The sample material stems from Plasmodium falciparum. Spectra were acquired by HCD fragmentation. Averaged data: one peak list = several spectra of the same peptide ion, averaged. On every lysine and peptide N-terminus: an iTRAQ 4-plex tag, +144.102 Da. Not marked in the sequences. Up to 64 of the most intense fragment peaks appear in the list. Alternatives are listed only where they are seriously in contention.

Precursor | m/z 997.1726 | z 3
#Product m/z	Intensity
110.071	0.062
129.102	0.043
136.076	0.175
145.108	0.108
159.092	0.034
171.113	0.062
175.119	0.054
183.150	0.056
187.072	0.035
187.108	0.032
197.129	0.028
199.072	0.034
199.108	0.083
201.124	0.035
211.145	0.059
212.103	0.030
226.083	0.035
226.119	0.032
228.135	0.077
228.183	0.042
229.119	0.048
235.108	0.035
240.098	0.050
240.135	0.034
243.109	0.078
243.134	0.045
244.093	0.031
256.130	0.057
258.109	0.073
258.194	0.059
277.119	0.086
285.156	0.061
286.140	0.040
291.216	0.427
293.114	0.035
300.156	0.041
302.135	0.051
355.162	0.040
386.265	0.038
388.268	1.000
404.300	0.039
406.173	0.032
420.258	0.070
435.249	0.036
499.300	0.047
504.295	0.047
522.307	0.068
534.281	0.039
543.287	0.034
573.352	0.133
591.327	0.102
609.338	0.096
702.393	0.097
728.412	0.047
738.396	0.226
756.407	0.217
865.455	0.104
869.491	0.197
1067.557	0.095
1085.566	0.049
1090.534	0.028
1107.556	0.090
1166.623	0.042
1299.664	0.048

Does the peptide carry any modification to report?
No, there is none to report.

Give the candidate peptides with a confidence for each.
1. LYTSFIESVDALDNGINQYEGQPK, 0.99

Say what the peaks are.
136.076	immonium Y
145.108	intact tag
171.113	internal-GI
187.072	internal-DA
187.108	internal-SV
201.124	internal-LD-CO
226.119	internal-QP
228.135	internal-IN
229.119	internal-LD
235.108	internal-SF
243.109	internal-NQ
243.134	internal-IE
258.194	b1
285.156	internal-NGI
286.140	internal-VDA
291.216	y1
293.114	internal-YE
300.156	internal-DAL
302.135	internal-SVD
388.268	y2
406.173	internal-NQY
499.300	y3-NH3
504.295	b3-H2O
522.307	b3
573.352	y4
591.327	b4-H2O
609.338	b4
702.393	y5
728.412	a5
738.396	b5-H2O
756.407	b5
865.455	y6
869.491	b6
1067.557	b8-H2O
1085.566	b8
1090.534	y8-NH3
1107.556	y8
1166.623	b9-H2O
1299.664	b10